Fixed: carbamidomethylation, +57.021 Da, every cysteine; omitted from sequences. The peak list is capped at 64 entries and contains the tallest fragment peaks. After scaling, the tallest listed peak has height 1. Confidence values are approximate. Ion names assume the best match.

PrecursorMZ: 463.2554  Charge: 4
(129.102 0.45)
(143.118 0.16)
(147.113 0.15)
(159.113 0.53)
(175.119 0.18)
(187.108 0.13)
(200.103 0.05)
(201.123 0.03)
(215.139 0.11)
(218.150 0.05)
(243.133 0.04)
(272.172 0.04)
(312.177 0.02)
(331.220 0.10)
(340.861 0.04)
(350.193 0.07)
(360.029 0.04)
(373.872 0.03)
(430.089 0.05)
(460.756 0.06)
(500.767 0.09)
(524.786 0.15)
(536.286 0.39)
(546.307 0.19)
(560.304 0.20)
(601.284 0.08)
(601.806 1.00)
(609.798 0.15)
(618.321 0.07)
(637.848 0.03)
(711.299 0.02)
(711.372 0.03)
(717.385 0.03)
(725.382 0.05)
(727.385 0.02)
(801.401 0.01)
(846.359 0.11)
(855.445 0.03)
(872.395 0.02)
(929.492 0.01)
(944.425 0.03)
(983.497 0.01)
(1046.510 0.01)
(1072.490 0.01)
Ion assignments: 129.102: y1-H2O, 560.304: b9^2+, 147.113: y1, 524.786: b8^2+, 618.321: y6, 350.193: b8^3+, 460.756: b7^2+, 218.150: y2, 373.872: b9^3+, 717.385: b12^2+, 201.123: y2-NH3
Putative peptide: RHIEIRDQALSNAQAK - near certain, 99%
Modifications: none
Formula: C77H132N28O25
Error: +0.4 ppm
Bond coverage: 7 of 15
Source protein: Angiomotin (AMOT, Q4VCS5)
Protein positions: 570-585
Protein's organism: Homo sapiens

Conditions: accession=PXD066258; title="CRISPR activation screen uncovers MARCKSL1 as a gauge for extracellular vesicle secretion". The specimen is from Homo sapiens. Proteolytic enzyme: trypsin. Fragmentation type: HCD.